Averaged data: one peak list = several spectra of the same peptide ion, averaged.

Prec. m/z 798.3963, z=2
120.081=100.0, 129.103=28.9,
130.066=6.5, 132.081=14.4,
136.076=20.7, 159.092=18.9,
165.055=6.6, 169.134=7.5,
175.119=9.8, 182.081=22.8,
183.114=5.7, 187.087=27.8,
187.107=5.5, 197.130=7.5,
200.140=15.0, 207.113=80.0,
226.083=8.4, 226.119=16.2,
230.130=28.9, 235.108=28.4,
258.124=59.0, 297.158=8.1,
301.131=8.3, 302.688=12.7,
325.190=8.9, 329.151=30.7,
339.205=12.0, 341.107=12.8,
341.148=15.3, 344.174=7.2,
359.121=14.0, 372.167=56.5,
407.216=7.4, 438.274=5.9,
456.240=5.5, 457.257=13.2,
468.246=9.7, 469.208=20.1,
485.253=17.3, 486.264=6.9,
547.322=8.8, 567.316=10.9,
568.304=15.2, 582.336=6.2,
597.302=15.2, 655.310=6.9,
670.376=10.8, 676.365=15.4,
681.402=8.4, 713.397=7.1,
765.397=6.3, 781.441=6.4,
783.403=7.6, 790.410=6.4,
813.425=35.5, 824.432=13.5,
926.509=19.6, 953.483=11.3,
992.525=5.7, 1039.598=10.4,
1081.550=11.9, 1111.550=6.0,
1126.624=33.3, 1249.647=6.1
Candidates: {"AWNIKPDQQVSFY": "99%"}
Mods: none
Formula: C75H106N18O21
Share of listed intensity explained: 44%
Backbone bonds with an ion: 7 of 12
Order not fixed by the main ion series: A1-W2, K5-Q8, V10-S11
Identified fragments:
120.081=100.0 [imm(F)], 129.103=28.9 [?],
130.066=6.5 [?], 132.081=14.4 [?],
136.076=20.7 [imm(Y)], 159.092=18.9 [imm(W)],
165.055=6.6 [?], 169.134=7.5 [?],
175.119=9.8 [?], 182.081=22.8 [y1],
183.114=5.7 [?], 187.087=27.8 [?],
187.107=5.5 [?], 197.130=7.5 [?],
200.140=15.0 [?], 207.113=80.0 [?],
226.083=8.4 [?], 226.119=16.2 [?],
230.130=28.9 [a2], 235.108=28.4 [?],
258.124=59.0 [b2], 297.158=8.1 [?],
301.131=8.3 [?], 302.688=12.7 [?],
325.190=8.9 [?], 329.151=30.7 [y2],
339.205=12.0 [?], 341.107=12.8 [?],
341.148=15.3 [internal PDQ], 344.174=7.2 [a3],
359.121=14.0 [?], 372.167=56.5 [b3],
407.216=7.4 [?], 438.274=5.9 [?],
456.240=5.5 [?], 457.257=13.2 [a4],
468.246=9.7 [b8-H2O 2+], 469.208=20.1 [internal PDQQ],
485.253=17.3 [b4], 486.264=6.9 [b4 M+1],
547.322=8.8 [?], 567.316=10.9 [?],
568.304=15.2 [?], 582.336=6.2 [?],
597.302=15.2 [?], 655.310=6.9 [internal PDQQVS],
670.376=10.8 [?], 676.365=15.4 [?],
681.402=8.4 [?], 713.397=7.1 [?],
765.397=6.3 [?], 781.441=6.4 [?],
783.403=7.6 [?], 790.410=6.4 [?],
813.425=35.5 [?], 824.432=13.5 [?],
926.509=19.6 [?], 953.483=11.3 [b8],
992.525=5.7 [?], 1039.598=10.4 [?],
1081.550=11.9 [b9], 1111.550=6.0 [y9],
1126.624=33.3 [?], 1249.647=6.1 [b11-H2O]

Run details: Sample species: Escherichia coli. Ions fragmented via HCD.